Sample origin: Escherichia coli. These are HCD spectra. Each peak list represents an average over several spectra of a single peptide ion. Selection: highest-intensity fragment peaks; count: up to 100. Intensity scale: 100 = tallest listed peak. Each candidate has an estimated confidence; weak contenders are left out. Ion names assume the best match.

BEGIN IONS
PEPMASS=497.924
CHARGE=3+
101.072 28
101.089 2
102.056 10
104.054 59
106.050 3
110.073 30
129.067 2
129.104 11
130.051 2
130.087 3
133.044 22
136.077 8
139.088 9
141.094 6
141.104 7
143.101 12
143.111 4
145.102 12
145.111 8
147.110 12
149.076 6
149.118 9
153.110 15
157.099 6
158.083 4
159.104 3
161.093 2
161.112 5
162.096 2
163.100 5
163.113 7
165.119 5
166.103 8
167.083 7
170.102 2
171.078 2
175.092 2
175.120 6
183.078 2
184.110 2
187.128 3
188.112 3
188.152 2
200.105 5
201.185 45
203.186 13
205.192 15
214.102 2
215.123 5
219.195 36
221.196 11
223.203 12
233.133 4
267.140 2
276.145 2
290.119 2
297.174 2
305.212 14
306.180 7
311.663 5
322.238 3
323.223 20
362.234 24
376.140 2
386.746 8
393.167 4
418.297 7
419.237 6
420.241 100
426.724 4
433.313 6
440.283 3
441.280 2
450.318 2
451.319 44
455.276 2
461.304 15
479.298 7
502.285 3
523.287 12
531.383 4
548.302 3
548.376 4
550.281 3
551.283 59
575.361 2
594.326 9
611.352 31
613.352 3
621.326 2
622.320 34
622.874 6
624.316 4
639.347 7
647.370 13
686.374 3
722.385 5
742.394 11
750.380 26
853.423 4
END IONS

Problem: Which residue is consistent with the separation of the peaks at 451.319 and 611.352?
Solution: Subtraction gives 160.033, which matches the residue mass of cysteine (C) with carbamidomethylation (160.031).

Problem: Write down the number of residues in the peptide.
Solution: 7 residues long.

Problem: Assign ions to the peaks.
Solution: y1+ +K[+304.2054] = 451.319, y2+ +C[+57.0215] = 611.352, y2++ = 306.180, y3+ +M = 742.394, b1+ +[+304.2054]-D = 420.241, b2+ +M = 551.283, b3+ +A = 622.320, b4+ +Q = 750.380, y1-H2O+ = 433.313, y4-NH3+ = 853.423, a2+ = 523.287, a3+ = 594.326, a4+ = 722.385, immonium Q = 101.072, immonium M = 104.054, immonium C(cam) = 133.044, cleaved tag = 305.212

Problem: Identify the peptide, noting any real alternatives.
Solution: [+304.2054]-DMAQMC[+57.0215]K[+304.2054]
Confidence in the match: 99%
Other possibilities: nothing close

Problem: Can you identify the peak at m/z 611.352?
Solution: m/z 611.352: y2+, the last 2 residues (CK), charge 1+.

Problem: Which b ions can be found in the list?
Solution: b1, b2, b3 and b4.

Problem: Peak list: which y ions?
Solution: y1, y2 and y3.